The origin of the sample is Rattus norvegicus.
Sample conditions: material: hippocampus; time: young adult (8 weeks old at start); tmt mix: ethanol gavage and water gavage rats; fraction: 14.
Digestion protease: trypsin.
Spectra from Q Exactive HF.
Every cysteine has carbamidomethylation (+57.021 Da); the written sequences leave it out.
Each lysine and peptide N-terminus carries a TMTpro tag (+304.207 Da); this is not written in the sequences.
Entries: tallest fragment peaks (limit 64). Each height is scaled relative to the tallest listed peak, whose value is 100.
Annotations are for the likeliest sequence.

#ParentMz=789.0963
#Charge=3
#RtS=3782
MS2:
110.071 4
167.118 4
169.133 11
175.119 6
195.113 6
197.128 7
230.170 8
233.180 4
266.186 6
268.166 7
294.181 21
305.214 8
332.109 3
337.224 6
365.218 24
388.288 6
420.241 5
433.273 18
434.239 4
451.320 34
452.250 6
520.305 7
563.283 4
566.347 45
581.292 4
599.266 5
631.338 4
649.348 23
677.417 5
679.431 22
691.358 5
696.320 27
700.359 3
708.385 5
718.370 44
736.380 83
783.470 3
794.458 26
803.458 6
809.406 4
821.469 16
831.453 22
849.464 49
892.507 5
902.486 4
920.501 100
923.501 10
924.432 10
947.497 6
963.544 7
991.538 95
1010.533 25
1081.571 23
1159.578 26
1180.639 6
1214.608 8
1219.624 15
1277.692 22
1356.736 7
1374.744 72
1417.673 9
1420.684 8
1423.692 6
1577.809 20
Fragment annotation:
ion	m/z
y1 +K	451.320
y2 +D	566.347
y3 +I	679.431
y4 +D	794.458
y5 +E	923.501
y6 +S	1010.533
y7 +A	1081.571
y8 +V	1180.639
y9 +P	1277.692
y10 +P	1374.744
b1 +Q	433.273
b2 +S	520.305
b3 +E	649.348
b4 +S	736.380
b5 +I	849.464
b6 +A	920.501
b7 +A	991.538
y10-H2O	1356.736
b3-H2O	631.338
b4-H2O	718.370
b5-H2O	831.453
b6-H2O	902.486
a4	708.385
a5	821.469
a6	892.507
a7	963.544
internal-PP-CO	167.118
internal-PV-CO	169.133
internal-PP	195.113
internal-PV	197.128
internal-PVA	268.166
internal-PPV	294.181
internal-SED	332.109
internal-APPV	365.218
internal-PPVAS	452.250
internal-PPVASE	581.292
internal-PVASED	599.266
intact tag	305.214
Peptide: QSESIAAPPVASEDIDK
P(correct): 99%
Mods: only the fixed ones; Monoisotopic mass: 2364.2670 Da; Precursor mass error: +0.0 ppm; Intensity explained: 80%; Bond coverage: 16 of 16; Protein match: Dmx-like 2 (Dmxl2, F1M3W5); Precursor neutral mass: 2364.267 Da; Order not shown by the fragments: none